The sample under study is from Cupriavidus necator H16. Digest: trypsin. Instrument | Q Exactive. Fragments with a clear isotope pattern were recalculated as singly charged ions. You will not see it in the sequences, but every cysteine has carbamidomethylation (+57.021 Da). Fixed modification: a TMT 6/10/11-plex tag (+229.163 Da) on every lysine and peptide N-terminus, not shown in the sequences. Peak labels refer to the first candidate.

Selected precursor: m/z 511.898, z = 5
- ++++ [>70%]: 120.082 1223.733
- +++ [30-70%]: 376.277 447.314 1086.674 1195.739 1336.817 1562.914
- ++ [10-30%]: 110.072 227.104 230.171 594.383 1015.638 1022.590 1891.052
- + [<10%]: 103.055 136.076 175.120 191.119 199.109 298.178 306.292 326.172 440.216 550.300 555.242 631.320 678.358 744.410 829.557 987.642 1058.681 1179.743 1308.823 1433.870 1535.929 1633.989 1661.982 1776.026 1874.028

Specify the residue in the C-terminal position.
Lysine, symbol K.

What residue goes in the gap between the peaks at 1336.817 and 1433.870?
A residue mass of 97.053, that of proline (P), matches the observed gap of 97.053.

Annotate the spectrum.
* 376.277 = y1+ +K
* 447.314 = y2+ +A
* 594.383 = y3+ +F
* 829.557 = b3+ +KIE
* 1015.638 = b4+ +W
* 1086.674 = b5+ +A
* 1223.733 = b6+ +H
* 1336.817 = b7+ +L
* 1433.870 = b8+ +P
* 1562.914 = b9+ +E
* 1661.982 = b10+ +V
* 1776.026 = b11+ +N
* 1891.052 = b12+ +D
* 1874.028 = b12-NH3+
* 987.642 = a4+
* 1058.681 = a5+
* 1195.739 = a6+
* 1308.823 = a7+
* 1633.989 = a10+
* 199.109 = internal PE-CO
* 227.104 = internal PE
* 326.172 = internal PEV
* 440.216 = internal PEVN
* 555.242 = internal PEVND
* 110.072 = immonium H
* 120.082 = immonium F
* 230.171 = whole tag

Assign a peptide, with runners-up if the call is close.
KIEWAHLPEVNDAFAK - high, 99%